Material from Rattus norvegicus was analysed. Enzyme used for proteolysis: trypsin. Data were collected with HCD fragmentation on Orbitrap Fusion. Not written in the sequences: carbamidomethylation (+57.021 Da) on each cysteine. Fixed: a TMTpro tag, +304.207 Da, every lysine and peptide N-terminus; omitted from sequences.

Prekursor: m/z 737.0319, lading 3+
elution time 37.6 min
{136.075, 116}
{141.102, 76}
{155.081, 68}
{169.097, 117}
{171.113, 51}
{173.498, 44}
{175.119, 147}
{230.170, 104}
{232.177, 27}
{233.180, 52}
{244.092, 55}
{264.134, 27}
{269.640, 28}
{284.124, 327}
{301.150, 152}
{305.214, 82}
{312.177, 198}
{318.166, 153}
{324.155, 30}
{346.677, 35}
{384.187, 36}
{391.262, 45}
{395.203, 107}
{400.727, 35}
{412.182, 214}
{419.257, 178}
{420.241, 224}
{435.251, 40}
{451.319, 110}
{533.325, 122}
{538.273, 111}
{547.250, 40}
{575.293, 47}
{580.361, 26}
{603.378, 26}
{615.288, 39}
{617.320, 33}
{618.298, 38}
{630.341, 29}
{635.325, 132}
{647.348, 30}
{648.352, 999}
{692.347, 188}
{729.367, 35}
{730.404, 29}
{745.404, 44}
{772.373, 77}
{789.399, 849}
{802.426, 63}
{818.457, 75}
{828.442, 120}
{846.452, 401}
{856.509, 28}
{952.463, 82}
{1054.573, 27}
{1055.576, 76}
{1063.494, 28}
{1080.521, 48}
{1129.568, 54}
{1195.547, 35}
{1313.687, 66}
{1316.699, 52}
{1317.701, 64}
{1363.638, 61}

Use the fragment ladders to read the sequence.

The precursor at m/z 737.0319, charge 3+, has a neutral mass of 2208.074 Da.

y ladder, read from the C-terminal end, beginning with water plus a proton (19.018):
y1 175.119: +156.101 = R
y2 312.177: +137.058 = H
y4 538.273: +226.096 = a gap that fits E + P (order open)
y5 635.325: +97.052 = P
y6 692.347: +57.022 = G
y7 789.399: +97.052 = P
y8 952.463: +163.064 = Y
y9 1080.521: +128.058 = Q
y10 1195.547: +115.026 = D
y12 1363.638: +168.091 = a gap that fits A + P (order open)
From the last y ion to the whole peptide (MH+): 845.44 = an unassigned stretch

b-ion series, N-terminus onward, starting at 1.007 (a proton):
b1 420.241: +419.234 = D with the terminal +304.21
b2 533.325: +113.084 = L/I
b3 648.352: +115.027 = D
b4 745.404: +97.052 = P
b5 846.452: +101.048 = T
b(n) 1129.568: +283.116 = a gap that fits P + W (order open)

Together the steps give DLDPT[168.091 Da]DQYPGP[226.096 Da]HR, with each open stretch written as its mass. L = Leu or Ile.

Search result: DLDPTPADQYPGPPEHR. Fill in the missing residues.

- PA: calculated 168.090, observed 168.091
- PE: calculated 226.095, observed 226.096
The peptide's calculated mass is 2208.077 Da.

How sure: high
Matched peaks: 136.075 = immonium Y, 141.102 = internal-PA-CO, 155.081 = internal-PG, 169.097 = internal-PA, 175.119 = y1, 244.092 = internal-DQ, 269.640 = y4++, 284.124 = internal-PAD, 305.214 = whole tag, 312.177 = y2, 318.166 = y5++, 324.155 = internal-PPE, 346.677 = y6++, 395.203 = y7++, 412.182 = internal-PADQ, 420.241 = b1, 533.325 = b2, 538.273 = y4, 615.288 = internal-PGPPEH, 617.320 = y5-H2O, 618.298 = y5-NH3, 630.341 = b3-H2O, 635.325 = y5, 648.352 = b3, 692.347 = y6, 745.404 = b4, 772.373 = y7-NH3, 789.399 = y7, 818.457 = a5, 828.442 = b5-H2O, 846.452 = b5, 952.463 = y8, 1063.494 = y9-NH3, 1080.521 = y9, 1129.568 = b8, 1195.547 = y10, 1363.638 = y12